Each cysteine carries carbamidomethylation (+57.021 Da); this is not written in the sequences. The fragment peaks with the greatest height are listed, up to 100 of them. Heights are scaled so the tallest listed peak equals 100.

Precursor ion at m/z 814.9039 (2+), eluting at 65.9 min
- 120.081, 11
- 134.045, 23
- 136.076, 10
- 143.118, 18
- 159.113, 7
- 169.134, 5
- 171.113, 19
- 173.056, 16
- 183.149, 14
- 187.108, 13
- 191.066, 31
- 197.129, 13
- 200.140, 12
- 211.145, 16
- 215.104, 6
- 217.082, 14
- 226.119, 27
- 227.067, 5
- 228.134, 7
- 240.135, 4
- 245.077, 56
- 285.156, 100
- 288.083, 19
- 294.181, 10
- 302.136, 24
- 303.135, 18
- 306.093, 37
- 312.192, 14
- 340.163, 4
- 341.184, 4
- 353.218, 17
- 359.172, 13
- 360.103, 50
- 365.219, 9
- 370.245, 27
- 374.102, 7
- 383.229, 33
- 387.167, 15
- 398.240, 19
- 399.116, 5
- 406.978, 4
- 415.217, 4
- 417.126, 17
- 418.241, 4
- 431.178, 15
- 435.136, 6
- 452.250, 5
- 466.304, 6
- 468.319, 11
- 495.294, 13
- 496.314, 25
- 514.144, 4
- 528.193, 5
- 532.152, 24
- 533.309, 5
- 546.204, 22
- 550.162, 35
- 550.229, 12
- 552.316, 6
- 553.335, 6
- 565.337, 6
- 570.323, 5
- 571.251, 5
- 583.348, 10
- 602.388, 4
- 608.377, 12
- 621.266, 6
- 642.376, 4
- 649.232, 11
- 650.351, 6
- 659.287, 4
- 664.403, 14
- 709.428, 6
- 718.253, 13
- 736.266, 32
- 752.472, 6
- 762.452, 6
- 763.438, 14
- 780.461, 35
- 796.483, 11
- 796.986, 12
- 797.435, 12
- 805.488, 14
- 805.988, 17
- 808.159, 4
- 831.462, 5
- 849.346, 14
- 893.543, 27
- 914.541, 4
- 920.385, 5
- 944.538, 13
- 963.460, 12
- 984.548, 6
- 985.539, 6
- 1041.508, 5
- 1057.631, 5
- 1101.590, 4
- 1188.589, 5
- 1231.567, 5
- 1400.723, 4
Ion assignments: {"134.045": "y1", "191.066": "y2", "306.093": "y3", "435.136": "y4", "550.162": "y5", "649.232": "y6", "736.266": "y7", "849.346": "y8", "920.385": "y9", "1231.567": "y12", "171.113": "b2", "285.156": "b3", "398.240": "b4", "495.294": "b5", "608.377": "b6", "709.428": "b7", "780.461": "b8", "893.543": "b9", "173.056": "y2-H2O", "288.083": "y3-H2O", "417.126": "y4-H2O", "532.152": "y5-H2O", "718.253": "y7-H2O", "762.452": "b8-H2O", "763.438": "b8-NH3", "143.118": "a2", "370.245": "a4", "752.472": "a8", "159.113": "internal-SV-CO", "183.149": "internal-LP-CO", "187.108": "internal-SV", "200.140": "internal-LN-CO", "211.145": "internal-LP", "215.104": "internal-VD", "217.082": "internal-DE-CO", "227.067": "internal-DE-H2O", "228.134": "internal-LN", "245.077": "internal-DE", "294.181": "internal-PIT-H2O", "302.136": "internal-SVD", "312.192": "internal-PIT", "360.103": "internal-DED", "383.229": "internal-PITA", "415.217": "internal-ISVD", "431.178": "internal-SVDE", "496.314": "internal-PITAI", "583.348": "internal-PITAIS"}
Sequence: GLNLPITAISVDEDGD
Estimated confidence: 99%
PTMs: none
Calculated monoisotopic mass: 1627.7941 Da
Error: -0.5 ppm
Explained intensity: 67%
Backbone bonds with an ion: 14 of 15
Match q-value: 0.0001
Protein: High-affinity branched-chain amino acid transport ATP-binding protein (livG, Q55614)
Protein positions: 358-373
Protein's organism: Synechocystis sp.
Residues the ladder does not order: G1-L2

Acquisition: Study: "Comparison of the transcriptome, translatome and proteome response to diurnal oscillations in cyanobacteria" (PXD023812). Material from Synechocystis sp. PCC 6803 substr. GT-I was analysed. Sample details: strain: PCC 6803 substrain GT-I; material: cells; medium: BG-11; setting: turbidostat photobioreactor, artificial day-night light regime, 7% CO2. Enzyme used for proteolysis: trypsin. Instrument used: Q Exactive HF. Fragmentation used: HCD.